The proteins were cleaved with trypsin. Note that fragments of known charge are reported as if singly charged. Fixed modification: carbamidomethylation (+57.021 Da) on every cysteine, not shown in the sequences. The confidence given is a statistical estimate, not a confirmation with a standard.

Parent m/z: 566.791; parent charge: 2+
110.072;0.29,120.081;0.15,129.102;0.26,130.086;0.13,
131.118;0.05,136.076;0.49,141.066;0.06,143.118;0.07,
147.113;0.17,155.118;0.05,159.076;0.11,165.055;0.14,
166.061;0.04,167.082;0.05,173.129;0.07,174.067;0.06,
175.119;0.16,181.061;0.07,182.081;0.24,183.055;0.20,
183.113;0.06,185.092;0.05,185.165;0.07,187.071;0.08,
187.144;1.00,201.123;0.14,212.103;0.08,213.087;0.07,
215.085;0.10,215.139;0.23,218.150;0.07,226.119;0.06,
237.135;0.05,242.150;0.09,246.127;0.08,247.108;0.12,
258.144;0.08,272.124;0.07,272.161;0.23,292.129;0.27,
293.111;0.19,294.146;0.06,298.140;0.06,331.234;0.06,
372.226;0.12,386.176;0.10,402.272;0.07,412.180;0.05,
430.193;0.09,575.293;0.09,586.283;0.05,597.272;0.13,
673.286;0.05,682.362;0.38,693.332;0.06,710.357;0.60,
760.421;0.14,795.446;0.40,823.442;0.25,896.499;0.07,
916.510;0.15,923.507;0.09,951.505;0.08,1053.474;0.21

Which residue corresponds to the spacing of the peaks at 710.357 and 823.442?
The distance between the peaks is 113.085, which fits the residue mass of leucine or isoleucine (L/I), 113.084.

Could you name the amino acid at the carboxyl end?
Tyrosine [Y].

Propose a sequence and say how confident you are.
  NDRPGGLLQY, probability 99%

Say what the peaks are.
182.081: y1, 386.176: b3, 597.272: b6, 710.357: b7, 823.442: b8, 951.505: b9, 292.129: y2-H2O, 293.111: y2-NH3, 693.332: b7-NH3, 682.362: a7, 795.446: a8, 923.507: a9, 212.103: internal PGG, 136.076: immonium Y

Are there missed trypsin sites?
None.

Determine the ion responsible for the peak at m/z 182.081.
The signal at m/z 182.081 corresponds to y1, namely the last residue (Y), charge 1+.

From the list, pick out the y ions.
y1.